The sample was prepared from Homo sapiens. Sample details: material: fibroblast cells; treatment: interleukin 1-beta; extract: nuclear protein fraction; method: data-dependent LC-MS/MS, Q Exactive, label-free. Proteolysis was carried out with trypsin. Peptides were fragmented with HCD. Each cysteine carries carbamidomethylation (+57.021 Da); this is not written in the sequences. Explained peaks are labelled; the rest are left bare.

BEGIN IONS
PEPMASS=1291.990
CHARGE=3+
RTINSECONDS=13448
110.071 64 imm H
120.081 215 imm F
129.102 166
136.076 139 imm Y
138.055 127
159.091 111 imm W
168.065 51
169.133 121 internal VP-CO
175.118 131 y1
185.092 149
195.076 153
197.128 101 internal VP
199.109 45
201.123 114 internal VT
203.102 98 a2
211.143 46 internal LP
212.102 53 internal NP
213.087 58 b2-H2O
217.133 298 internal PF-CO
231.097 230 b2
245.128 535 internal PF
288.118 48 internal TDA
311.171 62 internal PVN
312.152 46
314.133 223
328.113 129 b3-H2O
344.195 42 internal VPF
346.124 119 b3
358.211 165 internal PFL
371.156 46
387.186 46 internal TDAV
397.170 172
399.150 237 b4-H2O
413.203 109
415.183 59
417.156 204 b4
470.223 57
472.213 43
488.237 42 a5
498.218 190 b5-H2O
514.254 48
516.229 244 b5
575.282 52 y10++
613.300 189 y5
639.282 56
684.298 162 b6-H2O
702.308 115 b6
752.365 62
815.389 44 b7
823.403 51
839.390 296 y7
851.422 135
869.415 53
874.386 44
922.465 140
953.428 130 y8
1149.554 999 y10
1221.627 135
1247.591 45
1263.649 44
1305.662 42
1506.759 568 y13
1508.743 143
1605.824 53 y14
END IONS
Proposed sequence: ETDAVWLATQNHSALVTETTVVPFLPVNPEYSSTR picked at isotope +1
Reliability: 85%
Also possible: none found
PTMs: none
Calculated monoisotopic mass: 3871.9268 Da
Share of listed intensity explained: 73%
From protein: ARF GTPase-activating protein GIT2 (GIT2, Q14161)
Precursor neutral mass: 3872.948 Da (M+1 peak)
Order not shown by the fragments: E1-T2, A8-V21, P23-L25, P26-V27, P29-E30, Y31-T34